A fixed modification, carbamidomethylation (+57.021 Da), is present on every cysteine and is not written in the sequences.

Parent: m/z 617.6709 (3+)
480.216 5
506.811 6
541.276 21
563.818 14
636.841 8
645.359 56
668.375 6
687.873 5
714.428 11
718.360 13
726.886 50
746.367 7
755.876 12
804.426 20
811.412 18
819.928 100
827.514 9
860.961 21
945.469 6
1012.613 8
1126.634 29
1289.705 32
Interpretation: LVWYYNNALGRPEKK
Match probability: 90%
Formula: C87H131N23O22
Precursor error: +3.8 ppm
Backbone bonds with an ion: 6 of 14
Peaks accounted for:
563.818 → y10²⁺
636.841 → y11-NH3²⁺
645.359 → y11²⁺
714.428 → y6
726.886 → y12²⁺
811.412 → y13-NH3²⁺
819.928 → y13²⁺
827.514 → y7
1126.634 → y10
1289.705 → y11

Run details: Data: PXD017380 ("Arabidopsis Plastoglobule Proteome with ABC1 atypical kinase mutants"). This sample is of Arabidopsis thaliana origin. The sample: strain: Col-0; time: 2.5 weeks growth; medium: soil, 16 hour photoperiod. The peptides result from digestion with trypsin. MS instrument: Q Exactive.